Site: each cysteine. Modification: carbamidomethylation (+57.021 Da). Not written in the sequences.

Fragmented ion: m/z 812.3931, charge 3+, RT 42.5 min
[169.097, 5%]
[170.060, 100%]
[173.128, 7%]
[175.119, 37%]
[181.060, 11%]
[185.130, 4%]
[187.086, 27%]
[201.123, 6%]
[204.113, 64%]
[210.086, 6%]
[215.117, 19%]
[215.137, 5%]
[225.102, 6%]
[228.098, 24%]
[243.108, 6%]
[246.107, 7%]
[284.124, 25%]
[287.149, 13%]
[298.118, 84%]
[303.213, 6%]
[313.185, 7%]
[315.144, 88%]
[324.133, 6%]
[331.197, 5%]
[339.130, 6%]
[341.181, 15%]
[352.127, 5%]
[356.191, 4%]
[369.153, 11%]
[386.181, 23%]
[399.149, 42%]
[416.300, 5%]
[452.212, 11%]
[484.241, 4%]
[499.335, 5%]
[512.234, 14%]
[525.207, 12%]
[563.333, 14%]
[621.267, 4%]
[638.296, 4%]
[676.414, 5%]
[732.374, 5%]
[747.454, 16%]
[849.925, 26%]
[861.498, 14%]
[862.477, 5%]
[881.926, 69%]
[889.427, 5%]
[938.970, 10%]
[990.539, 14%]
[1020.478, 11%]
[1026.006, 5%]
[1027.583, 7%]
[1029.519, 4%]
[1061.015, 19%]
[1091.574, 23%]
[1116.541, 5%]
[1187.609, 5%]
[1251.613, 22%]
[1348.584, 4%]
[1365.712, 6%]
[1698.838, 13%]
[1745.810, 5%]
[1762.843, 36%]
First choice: WQASSLPADDLCTENAIM(+15.99)LKR (confidence 99%)
Mods: oxidation on M18; Molecular formula: C103H167N29O35S2; Cleavages seen: 13 of 20; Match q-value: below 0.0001; Protein: Cytoplasmic dynein 1 heavy chain 1 (DYNC1H1, Q14204); Residues: 3562-3582; Observed mass: 2434.157 Da; Residues whose order the peaks leave open: W1-Q2, S4-L6, P7-L11
Fragment annotation: PA internal 169.097, SL-CO internal 173.128, y1 175.119, AI internal 185.130, SL internal 201.123, ASS-H2O internal 228.098, ASS internal 246.107, PAD internal 284.124, a2 287.149, b2-NH3 298.118, y2 303.213, b2 315.144, b3-NH3 369.153, b3 386.181, PADD internal 399.149, y3 416.300, y4-CH4SO 499.335, PADDL internal 512.234, y4 563.333, y5 676.414, y6 747.454, y15-CH4SO(2+) 849.925, y7 861.498, y15(2+) 881.926, y8 990.539, y9-CH4SO 1027.583, y19(2+) 1061.015, y9 1091.574, y20-NH3(2+) 1116.541, y10 1251.613, y15-CH4SO 1698.838, y15-NH3 1745.810, y15 1762.843

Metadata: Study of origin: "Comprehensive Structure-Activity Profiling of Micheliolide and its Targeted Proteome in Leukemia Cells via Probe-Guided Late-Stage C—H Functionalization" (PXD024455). Sample source (organism): Homo sapiens. Recorded for this sample: strain: M9-ENL1; material: cell lysate; extract: neutravidin pull-down with biotinylated micheliolide probe. Digestion of the proteins employed trypsin. Instrument = Q Exactive Plus; fragmentation = HCD.